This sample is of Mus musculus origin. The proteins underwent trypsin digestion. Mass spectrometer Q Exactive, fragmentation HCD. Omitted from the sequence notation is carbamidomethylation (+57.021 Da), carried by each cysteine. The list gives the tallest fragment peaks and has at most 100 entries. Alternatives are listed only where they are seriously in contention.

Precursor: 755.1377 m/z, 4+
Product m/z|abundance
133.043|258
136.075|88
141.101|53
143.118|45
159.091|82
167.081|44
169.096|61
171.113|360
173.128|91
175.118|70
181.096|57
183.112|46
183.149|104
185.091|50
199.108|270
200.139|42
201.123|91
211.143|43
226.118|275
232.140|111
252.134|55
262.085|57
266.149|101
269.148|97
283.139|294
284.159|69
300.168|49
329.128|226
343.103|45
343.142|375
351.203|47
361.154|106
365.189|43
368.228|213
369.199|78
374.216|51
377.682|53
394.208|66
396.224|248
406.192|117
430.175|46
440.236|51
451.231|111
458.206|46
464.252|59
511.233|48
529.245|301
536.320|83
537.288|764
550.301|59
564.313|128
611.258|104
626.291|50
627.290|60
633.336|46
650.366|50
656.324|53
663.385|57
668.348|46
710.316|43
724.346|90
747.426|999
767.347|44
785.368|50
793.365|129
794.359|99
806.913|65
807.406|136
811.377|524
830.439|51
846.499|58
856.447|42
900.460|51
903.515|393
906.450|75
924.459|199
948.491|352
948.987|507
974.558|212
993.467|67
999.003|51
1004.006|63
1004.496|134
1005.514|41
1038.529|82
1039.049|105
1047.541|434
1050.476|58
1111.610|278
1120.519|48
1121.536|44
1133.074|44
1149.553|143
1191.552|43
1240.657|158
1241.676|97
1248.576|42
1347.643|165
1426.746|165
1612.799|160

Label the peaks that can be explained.
175.118 → y1
232.140 → y2
369.199 → y3
440.236 → y4
537.288 → y5
269.148 → y5++
650.366 → y6
747.426 → y7
374.216 → y7++
846.499 → y8
903.515 → y9
974.558 → y10
1111.610 → y11
1240.657 → y12
1426.746 → y13
1612.799 → y14
806.913 → y14++
856.447 → y15++
948.491 → y17++
999.003 → y18++
1047.541 → y19++
830.439 → y23+++
201.123 → b2
361.154 → b3
458.206 → b4
529.245 → b5
626.291 → b6
811.377 → b8
924.459 → b9
1038.529 → y19-H2O++
183.112 → b2-H2O
343.142 → b3-H2O
511.233 → b5-H2O
793.365 → b8-H2O
794.359 → b8-NH3
906.450 → b9-H2O
1004.496 → b10-NH3
173.128 → a2
141.101 → internal-PA-CO
143.118 → internal-GL-CO
167.081 → internal-PS-H2O
169.096 → internal-PA
171.113 → internal-GL
181.096 → internal-PT-H2O
183.149 → internal-LP-CO
185.091 → internal-PS
199.108 → internal-PT
211.143 → internal-LP
226.118 → internal-PQ
262.085 → internal-TC
266.149 → internal-PAP
283.139 → internal-PQG
284.159 → internal-PSV
329.128 → internal-CPA
394.208 → internal-PAPQ
396.224 → internal-PQGL
430.175 → internal-TCPA
451.231 → internal-PAPQG
564.313 → internal-PAPQGL
133.043 → imm. C(cam)
159.091 → imm. W
948.987 → y17++ isotope

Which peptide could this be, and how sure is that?
1. VTCPAPQGLPTPSVWWEHAGVPLPAHGR (0.99)

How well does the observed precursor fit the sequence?
Calculation gives m/z 755.1355, hence an error of +2.9 ppm.

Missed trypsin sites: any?
The peptide contains none.